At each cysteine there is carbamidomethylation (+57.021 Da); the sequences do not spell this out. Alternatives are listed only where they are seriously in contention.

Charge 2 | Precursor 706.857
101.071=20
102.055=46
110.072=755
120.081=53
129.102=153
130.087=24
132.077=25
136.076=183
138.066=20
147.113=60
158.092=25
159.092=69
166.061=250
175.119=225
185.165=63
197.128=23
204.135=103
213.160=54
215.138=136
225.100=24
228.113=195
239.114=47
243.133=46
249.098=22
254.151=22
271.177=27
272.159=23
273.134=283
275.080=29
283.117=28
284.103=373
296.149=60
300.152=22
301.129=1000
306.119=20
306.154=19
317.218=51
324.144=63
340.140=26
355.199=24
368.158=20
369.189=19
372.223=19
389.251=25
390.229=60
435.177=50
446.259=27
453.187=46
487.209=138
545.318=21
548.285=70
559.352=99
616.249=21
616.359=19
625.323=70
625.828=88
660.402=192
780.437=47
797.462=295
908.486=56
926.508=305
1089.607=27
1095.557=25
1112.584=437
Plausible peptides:
  YHWEHTGLTLR (confidence 99%)
Modified residues: none | Share of listed intensity explained: 74% | Backbone bonds with an ion: 8 of 10 | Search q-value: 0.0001 | From protein: Apolipoprotein B-100 (APOB, P04114) | Residues the ladder does not order: G7-L8, T9-L10
Peak annotations: imm(E) = 102.055 | imm(H) = 110.072 | imm(Y) = 136.076 | y1-NH3 = 158.092 | imm(W) = 159.092 | y1 = 175.119 | internal LT-H2O = 197.128 | internal LT = 215.138 | internal HT = 239.114 | internal TGL-H2O = 254.151 | y2-NH3 = 271.177 | internal TGL = 272.159 | a2 = 273.134 | b2-H2O = 283.117 | internal HW-CO = 296.149 | b2 = 301.129 | internal HW = 324.144 | internal EHT = 368.158 | y3-NH3 = 372.223 | y3 = 389.251 | y7-H2O++ = 390.229 | internal HWE-H2O = 435.177 | internal HWE = 453.187 | b3 = 487.209 | y9-NH3++ = 548.285 | y5 = 559.352 | b4 = 616.249 | y10++ = 625.323 | y10++ iso1 = 625.828 | y6 = 660.402 | y7-NH3 = 780.437 | y7 = 797.462 | y8-H2O = 908.486 | y8 = 926.508 | y9-NH3 = 1095.557 | y9 = 1112.584

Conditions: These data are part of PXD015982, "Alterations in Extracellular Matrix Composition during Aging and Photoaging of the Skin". Derived from Homo sapiens. Digest: trypsin. The measurements were made on LTQ Orbitrap Velos.